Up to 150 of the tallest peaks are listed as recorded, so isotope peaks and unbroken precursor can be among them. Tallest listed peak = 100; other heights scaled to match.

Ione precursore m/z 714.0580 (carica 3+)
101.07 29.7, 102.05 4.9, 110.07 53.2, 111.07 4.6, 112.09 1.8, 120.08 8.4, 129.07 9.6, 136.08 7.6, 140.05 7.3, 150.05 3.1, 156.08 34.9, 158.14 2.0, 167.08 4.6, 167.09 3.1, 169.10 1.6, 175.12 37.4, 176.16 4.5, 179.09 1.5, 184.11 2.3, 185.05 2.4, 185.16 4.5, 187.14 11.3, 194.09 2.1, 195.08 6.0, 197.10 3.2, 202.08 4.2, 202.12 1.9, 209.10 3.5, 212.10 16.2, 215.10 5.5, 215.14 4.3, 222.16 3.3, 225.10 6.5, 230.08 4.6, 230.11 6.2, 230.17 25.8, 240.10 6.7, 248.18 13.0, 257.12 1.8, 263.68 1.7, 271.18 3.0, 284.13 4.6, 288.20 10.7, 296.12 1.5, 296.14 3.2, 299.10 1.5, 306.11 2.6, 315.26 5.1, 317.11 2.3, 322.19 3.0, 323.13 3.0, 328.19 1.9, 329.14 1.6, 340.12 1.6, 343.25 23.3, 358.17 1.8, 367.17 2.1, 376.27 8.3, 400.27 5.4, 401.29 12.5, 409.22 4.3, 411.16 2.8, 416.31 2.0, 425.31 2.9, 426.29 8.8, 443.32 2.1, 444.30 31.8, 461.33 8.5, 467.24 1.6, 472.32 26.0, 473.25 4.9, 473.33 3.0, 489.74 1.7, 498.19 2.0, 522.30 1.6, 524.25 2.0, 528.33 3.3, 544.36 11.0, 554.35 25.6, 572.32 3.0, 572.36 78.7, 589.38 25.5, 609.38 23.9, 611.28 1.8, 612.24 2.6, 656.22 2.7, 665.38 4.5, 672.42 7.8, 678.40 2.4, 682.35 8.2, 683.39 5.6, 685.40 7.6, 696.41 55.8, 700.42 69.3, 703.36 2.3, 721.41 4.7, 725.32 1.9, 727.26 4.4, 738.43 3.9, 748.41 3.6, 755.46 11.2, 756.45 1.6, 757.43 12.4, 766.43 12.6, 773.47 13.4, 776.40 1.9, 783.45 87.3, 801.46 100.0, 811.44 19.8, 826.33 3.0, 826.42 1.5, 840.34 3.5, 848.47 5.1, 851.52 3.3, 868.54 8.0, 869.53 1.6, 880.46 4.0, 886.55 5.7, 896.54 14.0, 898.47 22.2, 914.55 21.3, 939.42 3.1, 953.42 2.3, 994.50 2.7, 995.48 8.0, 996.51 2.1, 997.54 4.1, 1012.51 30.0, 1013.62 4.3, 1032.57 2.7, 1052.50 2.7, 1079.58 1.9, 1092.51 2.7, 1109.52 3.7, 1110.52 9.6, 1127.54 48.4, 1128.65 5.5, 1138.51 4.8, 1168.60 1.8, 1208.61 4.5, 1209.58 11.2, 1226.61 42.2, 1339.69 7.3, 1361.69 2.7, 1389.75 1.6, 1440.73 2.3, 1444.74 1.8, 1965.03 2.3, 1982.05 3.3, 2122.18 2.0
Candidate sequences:
* (+229.16)-LTQQTIVDNSDSHALIR - weak, 60%
* (+229.16)-ITQQTIVDNSDSHALIR - very weak, 35%
These differ only by I and L, which have the same mass.
What each peak is (first sequence): 101.07 = imm Q | 110.07 = imm H | 111.07 = imm H iso1 | 112.09 = imm R-NH3 | 175.12 = y(1)+ | 187.14 = internal TI-CO | 197.10 = internal SH-CO | 202.08 = internal NS | 202.12 = internal TQ-CO | 209.10 = internal HA | 212.10 = internal TQ-H2O | 215.10 = internal VD | 215.14 = internal TI | 225.10 = internal SH | 230.08 = internal DN | 230.11 = internal TQ | 230.17 = intact tag | 257.12 = internal QQ | 271.18 = y(2)-NH3+ | 288.20 = y(2)+ | 296.14 = internal SHA | 299.10 = internal DNS-H2O | 315.26 = a(1)+ | 317.11 = internal DNS | 322.19 = internal HAL | 328.19 = internal IVD | 329.14 = internal VDN | 340.12 = internal DSH | 343.25 = b(1)+ | 358.17 = internal TQQ | 401.29 = y(3)+ | 409.22 = internal SHAL | 411.16 = internal DSHA | 416.31 = a(2)+ | 426.29 = b(2)-H2O+ | 444.30 = b(2)+ | 472.32 = y(4)+ | 473.33 = y(4)+ iso1 | 544.36 = a(3)+ | 554.35 = b(3)-H2O+ | 572.36 = b(3)+ | 609.38 = y(5)+ | 672.42 = a(4)+ | 678.40 = y(6)-H2O+ | 683.39 = b(4)-NH3+ | 696.41 = y(6)+ | 700.42 = b(4)+ | 773.47 = a(5)+ | 783.45 = b(5)-H2O+ | 801.46 = b(5)+ | 811.44 = y(7)+ | 880.46 = y(8)-H2O+ | 886.55 = a(6)+ | 896.54 = b(6)-H2O+ | 898.47 = y(8)+ | 914.55 = b(6)+ | 994.50 = y(9)-H2O+ | 995.48 = y(9)-NH3+ | 1012.51 = y(9)+ | 1013.62 = b(7)+ | 1109.52 = y(10)-H2O+ | 1110.52 = y(10)-NH3+ | 1127.54 = y(10)+ | 1128.65 = b(8)+ | 1209.58 = y(11)-NH3+ | 1226.61 = y(11)+ | 1339.69 = y(12)+ | 1440.73 = y(13)+ | 1444.74 = b(11)+

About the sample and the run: Origin (species): Nematostella vectensis. Sample details: material: decellularized mesoglea (extracellular matrix). Enzyme used for proteolysis: trypsin. The measurements were made on Q Exactive.